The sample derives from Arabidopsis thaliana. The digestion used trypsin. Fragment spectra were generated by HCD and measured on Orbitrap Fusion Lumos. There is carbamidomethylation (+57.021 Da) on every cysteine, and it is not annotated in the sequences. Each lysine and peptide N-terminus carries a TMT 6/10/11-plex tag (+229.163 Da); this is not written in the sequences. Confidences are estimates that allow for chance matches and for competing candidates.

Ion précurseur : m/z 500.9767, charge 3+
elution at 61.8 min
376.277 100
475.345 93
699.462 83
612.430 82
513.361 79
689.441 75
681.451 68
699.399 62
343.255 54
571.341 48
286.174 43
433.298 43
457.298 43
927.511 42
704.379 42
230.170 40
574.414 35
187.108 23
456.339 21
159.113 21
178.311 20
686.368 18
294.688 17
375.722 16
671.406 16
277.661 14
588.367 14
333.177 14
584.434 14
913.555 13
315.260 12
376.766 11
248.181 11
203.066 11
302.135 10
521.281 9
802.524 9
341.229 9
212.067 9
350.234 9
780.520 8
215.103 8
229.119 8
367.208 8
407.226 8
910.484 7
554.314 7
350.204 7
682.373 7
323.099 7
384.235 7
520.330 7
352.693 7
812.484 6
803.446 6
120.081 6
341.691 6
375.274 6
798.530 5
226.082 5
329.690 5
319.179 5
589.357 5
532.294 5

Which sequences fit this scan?
LNNQLDVVK
Probability: 0.99
Could also be: none

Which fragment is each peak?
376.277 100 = y1
475.345 93 = y2
699.462 83 = unknown
612.430 82 = unknown
513.361 79 = unknown
689.441 75 = y4
681.451 68 = unknown
699.399 62 = b4
343.255 54 = b1
571.341 48 = b3
286.174 43 = unknown
433.298 43 = unknown
457.298 43 = b2
927.511 42 = b6
704.379 42 = unknown
230.170 40 = intact tag
574.414 35 = y3
187.108 23 = internal DV-CO
456.339 21 = unknown
159.113 21 = unknown
178.311 20 = unknown
686.368 18 = unknown
294.688 17 = unknown
375.722 16 = unknown
671.406 16 = a4
277.661 14 = unknown
588.367 14 = unknown
333.177 14 = unknown
584.434 14 = unknown
913.555 13 = y6-NH3
315.260 12 = a1
376.766 11 = unknown
248.181 11 = unknown
203.066 11 = unknown
302.135 10 = unknown
521.281 9 = unknown
802.524 9 = y5
341.229 9 = unknown
212.067 9 = unknown
350.234 9 = unknown
780.520 8 = unknown
215.103 8 = internal DV
229.119 8 = internal LD
367.208 8 = unknown
407.226 8 = unknown
910.484 7 = b6-NH3
554.314 7 = b3-NH3
350.204 7 = unknown
682.373 7 = b4-NH3
323.099 7 = unknown
384.235 7 = unknown
520.330 7 = unknown
352.693 7 = unknown
812.484 6 = b5
803.446 6 = unknown
120.081 6 = unknown
341.691 6 = unknown
375.274 6 = unknown
798.530 5 = unknown
226.082 5 = unknown
329.690 5 = unknown
319.179 5 = unknown
589.357 5 = unknown
532.294 5 = unknown

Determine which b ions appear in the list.
b1, b2, b3, b4, b5 and b6.